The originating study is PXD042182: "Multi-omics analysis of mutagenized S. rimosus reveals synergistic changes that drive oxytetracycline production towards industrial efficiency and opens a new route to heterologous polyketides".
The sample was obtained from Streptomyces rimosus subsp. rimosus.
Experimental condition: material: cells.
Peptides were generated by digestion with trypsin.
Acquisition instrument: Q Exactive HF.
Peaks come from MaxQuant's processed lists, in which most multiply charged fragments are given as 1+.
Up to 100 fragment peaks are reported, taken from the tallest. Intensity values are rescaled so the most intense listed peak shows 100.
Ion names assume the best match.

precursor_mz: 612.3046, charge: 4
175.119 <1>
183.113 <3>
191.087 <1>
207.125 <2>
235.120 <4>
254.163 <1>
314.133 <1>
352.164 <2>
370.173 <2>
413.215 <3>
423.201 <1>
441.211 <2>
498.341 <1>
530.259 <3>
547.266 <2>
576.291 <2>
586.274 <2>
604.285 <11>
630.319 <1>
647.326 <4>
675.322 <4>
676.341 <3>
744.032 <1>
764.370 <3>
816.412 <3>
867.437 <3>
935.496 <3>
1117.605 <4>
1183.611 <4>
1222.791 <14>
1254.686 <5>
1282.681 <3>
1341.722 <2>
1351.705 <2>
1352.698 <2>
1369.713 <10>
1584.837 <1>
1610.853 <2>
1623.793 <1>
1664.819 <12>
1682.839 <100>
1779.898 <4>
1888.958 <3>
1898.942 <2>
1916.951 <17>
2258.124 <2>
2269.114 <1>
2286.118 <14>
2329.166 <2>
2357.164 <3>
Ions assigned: 207.125 [int. PH-28], 235.120 [int. PH], 254.163 [b2], 314.133 [int. PTD], 370.173 [int. PTGGG], 441.211 [int. PTGGGA], 530.259 [y7], 547.266 [int. PHPTGG], 764.370 [y9], 816.412 [b8], 1183.611 [b11], 1254.686 [a12], 1282.681 [b12], 1341.722 [a13], 1351.705 [b13-18], 1352.698 [b13-17], 1369.713 [b13], 1664.819 [b16-18], 1682.839 [b16], 1779.898 [b17], 1888.958 [a18], 1898.942 [b18-18], 1916.951 [b18], 2258.124 [a23], 2286.118 [b23], 2329.166 [a24], 2357.164 [b24]
Potential peptides:
1. RPGVGPHDRPNVSPTDPHPTGGGAA	90%
PTMs: none
Formula: C103H160N36O34
Theoretical neutral mass: 2445.1898 Da
Explained intensity: 75%
Backbone bonds with an ion: 10 of 24
Stretches of unproven order: R1-P2, G3-D8, R9-N11, P14-D16, P19-G23